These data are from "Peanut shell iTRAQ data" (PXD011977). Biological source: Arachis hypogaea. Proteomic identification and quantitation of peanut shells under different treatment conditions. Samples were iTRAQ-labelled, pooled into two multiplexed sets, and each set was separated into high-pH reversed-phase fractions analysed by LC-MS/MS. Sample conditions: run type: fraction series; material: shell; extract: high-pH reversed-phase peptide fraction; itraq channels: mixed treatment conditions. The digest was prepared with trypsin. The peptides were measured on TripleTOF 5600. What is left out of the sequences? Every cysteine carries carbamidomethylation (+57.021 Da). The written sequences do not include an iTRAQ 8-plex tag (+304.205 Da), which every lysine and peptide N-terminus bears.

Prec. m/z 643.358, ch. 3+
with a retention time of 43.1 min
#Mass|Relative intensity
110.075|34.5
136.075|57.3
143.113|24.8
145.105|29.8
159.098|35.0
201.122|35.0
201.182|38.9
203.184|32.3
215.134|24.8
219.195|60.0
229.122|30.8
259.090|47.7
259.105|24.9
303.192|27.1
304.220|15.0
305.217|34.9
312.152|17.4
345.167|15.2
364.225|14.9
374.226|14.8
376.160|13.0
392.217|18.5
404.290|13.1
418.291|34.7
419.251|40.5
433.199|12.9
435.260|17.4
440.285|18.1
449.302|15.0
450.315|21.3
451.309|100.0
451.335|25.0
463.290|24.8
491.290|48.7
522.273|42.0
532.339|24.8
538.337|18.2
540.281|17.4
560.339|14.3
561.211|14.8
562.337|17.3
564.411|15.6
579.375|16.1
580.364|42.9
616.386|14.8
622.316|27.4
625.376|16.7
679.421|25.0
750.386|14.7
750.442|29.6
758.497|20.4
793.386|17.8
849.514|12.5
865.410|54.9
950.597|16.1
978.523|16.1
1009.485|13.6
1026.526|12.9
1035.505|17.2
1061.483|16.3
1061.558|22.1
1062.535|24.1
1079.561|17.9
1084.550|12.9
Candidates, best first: {"WMQDLTVAVEK": "secure"}
Modifications: only the fixed ones
Elemental formula: C73[13C]14H142N20[15N]2O24S
Monoisotopic mass: 1927.0698 Da
Share of listed intensity explained: 19%
Organism: Arachis hypogaea
Precursor neutral mass: 1927.052 Da
Stretches of unproven order: M2-Q3, V7-A8, E10-K11
Assigned peaks:
- 463.290: a1
- 491.290: b1
- 532.339: y7(2+)
- 580.364: y2
- 679.421: y3
- 750.386: b3
- 865.410: b4
- 950.597: y6
- 1061.558: b6-H2O
- 1062.535: b6-NH3
- 1079.561: b6